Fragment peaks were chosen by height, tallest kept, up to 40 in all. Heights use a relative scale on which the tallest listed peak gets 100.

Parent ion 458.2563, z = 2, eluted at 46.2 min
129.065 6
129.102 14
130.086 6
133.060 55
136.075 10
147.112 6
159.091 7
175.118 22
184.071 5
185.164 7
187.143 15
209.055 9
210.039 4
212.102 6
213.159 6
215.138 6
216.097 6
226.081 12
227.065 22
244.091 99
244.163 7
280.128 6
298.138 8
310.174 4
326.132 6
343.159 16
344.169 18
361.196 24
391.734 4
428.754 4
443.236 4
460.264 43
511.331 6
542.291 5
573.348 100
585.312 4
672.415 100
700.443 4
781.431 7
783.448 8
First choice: DQVLVWR (confidence 99%)
Molecular formula: C42H66N12O11 | Theoretical neutral mass: 914.4974 Da | Share of listed intensity explained: 71% | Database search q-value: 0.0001 | Protein's organism: Phaeodactylum tricornutum | Precursor neutral mass: 914.498 Da
Identified fragments:
129.065 6 unassigned
129.102 14 unassigned
130.086 6 unassigned
133.060 55 unassigned
136.075 10 unassigned
147.112 6 unassigned
159.091 7 immonium W
175.118 22 y1+
184.071 5 unassigned
185.164 7 internal VL-CO
187.143 15 unassigned
209.055 9 unassigned
210.039 4 unassigned
212.102 6 unassigned
213.159 6 internal VL
215.138 6 unassigned
216.097 6 a2+
226.081 12 b2-H2O+
227.065 22 b2-NH3+
244.091 99 b2+
244.163 7 unassigned
280.128 6 unassigned
298.138 8 unassigned
310.174 4 unassigned
326.132 6 b3-NH3+
343.159 16 b3+
344.169 18 y2-NH3+
361.196 24 y2+
391.734 4 unassigned
428.754 4 unassigned
443.236 4 y3-NH3+
460.264 43 y3+
511.331 6 unassigned
542.291 5 unassigned
573.348 100 y4+
585.312 4 unassigned
672.415 100 y5+
700.443 4 unassigned
781.431 7 unassigned
783.448 8 y6-NH3+

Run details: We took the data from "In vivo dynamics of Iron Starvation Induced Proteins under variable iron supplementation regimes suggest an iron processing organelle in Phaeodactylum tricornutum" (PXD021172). This sample is of Phaeodactylum tricornutum origin. Conditions of this sample: material: cells. The peptides result from digestion with trypsin. Note that the instrument was Q Exactive Plus.